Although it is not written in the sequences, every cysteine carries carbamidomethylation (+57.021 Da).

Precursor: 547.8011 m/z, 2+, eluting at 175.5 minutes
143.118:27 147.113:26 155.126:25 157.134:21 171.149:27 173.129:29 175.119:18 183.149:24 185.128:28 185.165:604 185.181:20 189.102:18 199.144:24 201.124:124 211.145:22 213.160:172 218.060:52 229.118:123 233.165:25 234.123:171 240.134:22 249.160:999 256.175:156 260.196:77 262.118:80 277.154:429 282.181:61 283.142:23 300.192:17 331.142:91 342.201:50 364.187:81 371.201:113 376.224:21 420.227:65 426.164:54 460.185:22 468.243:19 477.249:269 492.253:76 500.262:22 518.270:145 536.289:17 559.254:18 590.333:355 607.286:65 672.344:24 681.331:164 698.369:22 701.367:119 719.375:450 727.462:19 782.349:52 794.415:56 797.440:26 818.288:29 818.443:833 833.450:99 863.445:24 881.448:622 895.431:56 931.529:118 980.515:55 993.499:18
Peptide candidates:
#1 YLVELGCIK (confidence 99%)
Formula: C50H83N11O14S
Precursor mass error: +3.2 ppm
Explained intensity: 65%
Cleavages seen: 8 of 8
Source protein: Importin subunit alpha-5 (KPNA1, P52294)
Protein's organism: Homo sapiens
Observed mass: 1093.588 Da
Stretches of unproven order: none
Peak assignments:
147.11,y1
260.20,y2
420.23,y3
477.25,y4
590.33,y5
719.38,y6
818.44,y7
931.53,y8
277.15,b2
376.22,b3
701.37,y6-H2O
249.16,a2
185.17,internal LV-CO
201.12,internal VE-CO
213.16,internal LV
218.06,internal GC
229.12,internal VE
331.14,internal LGC
342.20,internal LVE
460.19,internal ELGC

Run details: The analysed material came from Homo sapiens. Recorded for this sample: strain: U2OS; material: whole cell lysate; method: SILAC (light vs heavy arginine), Q Exactive Top10 DDA. Protease used: trypsin. Dissociation method: HCD.